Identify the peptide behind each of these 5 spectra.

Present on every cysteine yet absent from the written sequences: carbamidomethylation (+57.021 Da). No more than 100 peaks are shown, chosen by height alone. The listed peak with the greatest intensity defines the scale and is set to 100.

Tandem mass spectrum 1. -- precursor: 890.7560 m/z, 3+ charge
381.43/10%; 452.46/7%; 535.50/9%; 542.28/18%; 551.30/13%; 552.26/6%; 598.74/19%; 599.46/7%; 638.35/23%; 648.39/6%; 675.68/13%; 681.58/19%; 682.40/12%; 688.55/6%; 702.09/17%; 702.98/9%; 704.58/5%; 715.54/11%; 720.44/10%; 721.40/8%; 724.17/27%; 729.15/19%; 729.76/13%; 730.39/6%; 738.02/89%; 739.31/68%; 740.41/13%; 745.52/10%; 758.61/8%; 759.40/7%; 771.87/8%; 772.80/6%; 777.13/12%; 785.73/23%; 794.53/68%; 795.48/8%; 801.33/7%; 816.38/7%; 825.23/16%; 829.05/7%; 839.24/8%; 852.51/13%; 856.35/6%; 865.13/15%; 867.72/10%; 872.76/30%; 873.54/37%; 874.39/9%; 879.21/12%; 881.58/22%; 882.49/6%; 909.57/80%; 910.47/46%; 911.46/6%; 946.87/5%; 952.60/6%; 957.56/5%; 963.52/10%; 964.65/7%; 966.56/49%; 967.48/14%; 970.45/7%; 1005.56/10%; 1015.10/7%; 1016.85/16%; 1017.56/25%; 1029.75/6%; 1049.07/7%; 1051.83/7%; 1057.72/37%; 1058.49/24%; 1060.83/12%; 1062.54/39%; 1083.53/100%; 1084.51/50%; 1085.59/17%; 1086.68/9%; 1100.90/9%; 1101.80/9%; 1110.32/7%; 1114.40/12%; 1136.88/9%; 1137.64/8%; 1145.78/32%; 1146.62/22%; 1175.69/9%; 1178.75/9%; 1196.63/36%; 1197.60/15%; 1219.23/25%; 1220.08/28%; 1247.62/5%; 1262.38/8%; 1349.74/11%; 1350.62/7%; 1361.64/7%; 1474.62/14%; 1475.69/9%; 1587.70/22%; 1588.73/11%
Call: DYQKVQHLALHSFHNTENEGM[Oxidation]R (0.90)
Mods: oxidation on M21; Calculated monoisotopic mass: 2669.2405 Da; Intensity explained: 30%
Peak identities:
b9^2+	542.28
b10^2+	598.74
b12-H2O^2+	702.09
y12^2+	738.02
y13^2+	794.53
y7 or y21^3+	852.51
y8	966.56
y8 M+1	967.48
b9	1083.53
b9 M+1	1084.51
b10 or y20^2+	1196.63
y12	1474.62
y12 M+1	1475.69
y13	1587.70
y13 M+1	1588.73

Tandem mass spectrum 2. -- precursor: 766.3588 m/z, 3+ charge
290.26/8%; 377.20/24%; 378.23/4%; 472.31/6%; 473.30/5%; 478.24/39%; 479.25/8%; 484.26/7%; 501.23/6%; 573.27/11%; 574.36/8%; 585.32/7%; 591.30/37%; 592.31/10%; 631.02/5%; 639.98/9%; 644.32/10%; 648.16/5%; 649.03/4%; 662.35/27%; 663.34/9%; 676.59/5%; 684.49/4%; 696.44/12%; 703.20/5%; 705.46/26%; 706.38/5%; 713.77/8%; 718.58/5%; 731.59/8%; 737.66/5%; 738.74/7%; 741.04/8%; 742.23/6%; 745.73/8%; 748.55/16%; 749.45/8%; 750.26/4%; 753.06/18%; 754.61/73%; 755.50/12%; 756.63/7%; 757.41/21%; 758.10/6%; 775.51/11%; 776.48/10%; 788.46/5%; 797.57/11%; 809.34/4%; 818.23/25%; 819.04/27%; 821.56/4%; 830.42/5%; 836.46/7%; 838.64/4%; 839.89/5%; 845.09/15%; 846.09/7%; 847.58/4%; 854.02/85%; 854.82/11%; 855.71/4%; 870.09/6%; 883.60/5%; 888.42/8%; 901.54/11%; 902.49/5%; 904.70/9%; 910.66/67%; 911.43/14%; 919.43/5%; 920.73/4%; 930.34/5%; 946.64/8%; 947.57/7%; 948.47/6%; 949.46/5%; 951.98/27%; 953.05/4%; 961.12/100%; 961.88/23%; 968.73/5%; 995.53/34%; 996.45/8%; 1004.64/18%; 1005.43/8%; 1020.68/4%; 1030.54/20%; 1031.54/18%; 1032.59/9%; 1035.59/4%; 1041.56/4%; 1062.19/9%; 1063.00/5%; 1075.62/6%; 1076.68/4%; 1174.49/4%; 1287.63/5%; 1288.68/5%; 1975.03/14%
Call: NLSMKDDDETEMIIALTSDR (0.99)
Mods: none; Calculated monoisotopic mass: 2296.0563 Da; Intensity explained: 56%
Peak identities:
y2	290.26
y3	377.20
y3 M+1	378.23
y4	478.24
y4 M+1	479.25
y5-H2O	573.27
y5	591.30
y5 M+1	592.31
b11^2+	639.98
y6-H2O	644.32
y6	662.35
y6 M+1	663.34
b12-H2O^2+	696.44
b12^2+	705.46
b13-H2O^2+	753.06
y7-H2O	757.41
y7	775.51
b14^2+	818.23
b15-H2O^2+	845.09
b15^2+	854.02
y8	888.42
b16-H2O^2+ or b8-H2O	901.54
b16^2+	910.66
b8	919.43
b17-H2O^2+	951.98
b17^2+	961.12
b18-H2O^2+	995.53
b18^2+	1004.64
b9-H2O	1030.54
y18^2+	1035.59
b19^2+	1062.19

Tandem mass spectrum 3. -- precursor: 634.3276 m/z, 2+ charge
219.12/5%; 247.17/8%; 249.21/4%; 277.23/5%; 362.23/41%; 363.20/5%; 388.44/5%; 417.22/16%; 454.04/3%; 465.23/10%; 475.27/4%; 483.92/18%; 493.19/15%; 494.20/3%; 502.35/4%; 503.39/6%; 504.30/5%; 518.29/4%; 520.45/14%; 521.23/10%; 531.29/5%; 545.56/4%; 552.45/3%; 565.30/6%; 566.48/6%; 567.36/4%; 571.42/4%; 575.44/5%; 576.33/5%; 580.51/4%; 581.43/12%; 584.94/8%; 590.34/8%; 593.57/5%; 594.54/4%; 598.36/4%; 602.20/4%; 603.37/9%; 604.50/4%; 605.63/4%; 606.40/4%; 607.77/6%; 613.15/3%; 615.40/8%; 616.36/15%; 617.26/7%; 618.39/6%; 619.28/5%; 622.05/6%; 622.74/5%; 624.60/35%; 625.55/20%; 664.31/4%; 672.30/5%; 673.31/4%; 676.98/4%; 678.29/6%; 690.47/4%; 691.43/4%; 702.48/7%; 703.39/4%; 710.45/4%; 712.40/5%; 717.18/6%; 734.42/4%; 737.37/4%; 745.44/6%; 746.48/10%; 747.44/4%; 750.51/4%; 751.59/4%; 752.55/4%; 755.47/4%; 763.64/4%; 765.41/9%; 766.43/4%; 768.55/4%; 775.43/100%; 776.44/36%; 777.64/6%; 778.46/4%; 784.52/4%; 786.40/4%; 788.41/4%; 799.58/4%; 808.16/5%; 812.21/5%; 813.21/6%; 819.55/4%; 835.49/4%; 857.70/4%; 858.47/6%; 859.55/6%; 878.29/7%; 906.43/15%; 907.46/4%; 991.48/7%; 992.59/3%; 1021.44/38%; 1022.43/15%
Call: VFDMPFGSVLR (0.99)
Mods: none; Calculated monoisotopic mass: 1266.6431 Da; Intensity explained: 40%
Peak identities:
a2	219.12
b2	247.17
b3	362.23
b3 M+1	363.20
a4	465.23
b4-H2O	475.27
b4	493.19
b4 M+1	494.20
y5	531.29
y10^2+	584.94
b5	590.34
y6	678.29
b6	737.37
y7	775.43
y7 M+1	776.44
y8	906.43
y8 M+1	907.46
y9	1021.44
y9 M+1	1022.43

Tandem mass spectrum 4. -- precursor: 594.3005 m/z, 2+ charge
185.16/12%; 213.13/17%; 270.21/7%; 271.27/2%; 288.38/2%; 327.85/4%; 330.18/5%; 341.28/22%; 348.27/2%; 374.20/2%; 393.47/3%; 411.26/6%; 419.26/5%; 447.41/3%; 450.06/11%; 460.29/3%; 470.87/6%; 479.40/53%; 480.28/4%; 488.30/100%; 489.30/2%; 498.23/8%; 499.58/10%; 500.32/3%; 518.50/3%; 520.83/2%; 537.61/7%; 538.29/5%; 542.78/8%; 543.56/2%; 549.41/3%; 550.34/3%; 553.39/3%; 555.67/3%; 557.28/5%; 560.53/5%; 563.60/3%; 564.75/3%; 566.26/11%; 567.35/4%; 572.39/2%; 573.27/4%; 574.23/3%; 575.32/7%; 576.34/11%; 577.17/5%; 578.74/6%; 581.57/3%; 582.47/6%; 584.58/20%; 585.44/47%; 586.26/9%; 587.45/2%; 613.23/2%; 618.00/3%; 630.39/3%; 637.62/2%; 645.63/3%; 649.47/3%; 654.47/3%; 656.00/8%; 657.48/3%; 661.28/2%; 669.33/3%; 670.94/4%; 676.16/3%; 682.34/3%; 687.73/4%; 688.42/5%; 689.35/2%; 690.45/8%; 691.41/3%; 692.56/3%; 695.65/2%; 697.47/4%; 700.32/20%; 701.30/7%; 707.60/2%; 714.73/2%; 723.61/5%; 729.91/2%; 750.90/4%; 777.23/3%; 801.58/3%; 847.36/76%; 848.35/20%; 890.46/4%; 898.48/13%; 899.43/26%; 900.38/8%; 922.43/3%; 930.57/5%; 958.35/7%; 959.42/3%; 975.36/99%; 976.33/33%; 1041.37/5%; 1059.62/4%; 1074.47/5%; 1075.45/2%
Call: IVQFDSSYTK (0.99)
Mods: none; Calculated monoisotopic mass: 1186.5870 Da; Intensity explained: 54%
Peak identities:
a2	185.16
b2	213.13
b3	341.28
y3	411.26
a4	460.29
y8-H2O^2+	479.40
b4	488.30
b4 M+1	489.30
y4	498.23
y6-H2O	682.34
b6	690.45
b6 M+1	691.41
y6	700.32
y6 M+1	701.30
y7	847.36
y7 M+1	848.35
b8-H2O	922.43
y8	975.36
y8 M+1	976.33
y9	1074.47
y9 M+1	1075.45

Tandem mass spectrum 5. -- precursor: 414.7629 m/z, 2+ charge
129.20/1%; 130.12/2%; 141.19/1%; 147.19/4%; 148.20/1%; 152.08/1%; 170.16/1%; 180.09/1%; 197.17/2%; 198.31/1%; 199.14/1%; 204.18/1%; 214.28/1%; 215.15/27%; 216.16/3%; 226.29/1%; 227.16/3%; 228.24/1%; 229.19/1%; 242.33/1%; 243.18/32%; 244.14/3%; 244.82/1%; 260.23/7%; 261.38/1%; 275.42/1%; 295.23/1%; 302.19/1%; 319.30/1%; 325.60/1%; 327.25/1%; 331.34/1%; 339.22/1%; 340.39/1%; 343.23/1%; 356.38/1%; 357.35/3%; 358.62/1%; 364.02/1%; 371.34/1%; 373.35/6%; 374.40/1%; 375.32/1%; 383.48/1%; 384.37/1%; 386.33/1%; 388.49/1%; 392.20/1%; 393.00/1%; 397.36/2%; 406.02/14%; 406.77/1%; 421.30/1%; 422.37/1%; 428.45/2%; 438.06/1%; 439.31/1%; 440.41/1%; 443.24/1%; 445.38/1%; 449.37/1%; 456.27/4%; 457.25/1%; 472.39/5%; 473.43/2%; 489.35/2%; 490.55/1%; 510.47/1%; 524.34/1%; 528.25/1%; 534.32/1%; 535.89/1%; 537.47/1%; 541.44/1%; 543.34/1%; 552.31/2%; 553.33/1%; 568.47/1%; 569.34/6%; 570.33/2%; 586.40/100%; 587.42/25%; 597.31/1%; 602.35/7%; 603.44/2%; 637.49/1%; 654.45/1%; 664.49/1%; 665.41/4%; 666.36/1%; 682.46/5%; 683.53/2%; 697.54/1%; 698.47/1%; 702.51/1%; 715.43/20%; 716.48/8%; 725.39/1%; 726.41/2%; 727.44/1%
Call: LENVLLK (0.98)
Mods: none; Calculated monoisotopic mass: 827.5117 Da; Intensity explained: 82%
Peak identities:
y1	147.19
a2	215.15
b2	243.18
y2	260.23
b3	357.35
y3	373.35
y3 M+1	374.40
p-H2O^2+	406.02
b4	456.27
b4 M+1	457.25
y4	472.39
y4 M+1	473.43
b5-NH3	552.31
b5-NH3 M+1	553.33
b5	569.34
b5 M+1	570.33
y5	586.40
y5 M+1	587.42
b6-NH3	665.41
b6-NH3 M+1	666.36
b6	682.46
b6 M+1	683.53
y6	715.43
y6 M+1	716.48

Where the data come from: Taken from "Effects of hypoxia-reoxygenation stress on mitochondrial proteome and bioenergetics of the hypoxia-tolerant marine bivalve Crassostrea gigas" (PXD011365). Biological source: Magallana gigas. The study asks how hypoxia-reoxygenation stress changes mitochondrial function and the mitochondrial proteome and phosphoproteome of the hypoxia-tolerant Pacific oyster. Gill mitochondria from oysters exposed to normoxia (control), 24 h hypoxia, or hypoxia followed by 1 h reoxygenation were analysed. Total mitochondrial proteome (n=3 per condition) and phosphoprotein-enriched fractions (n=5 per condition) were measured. Recorded for this sample: material: gill mitochondria; extract: phosphoprotein-enriched mitochondrial proteins. Protein cleavage by trypsin. Expect fragment mass errors of up to 0.5 m/z.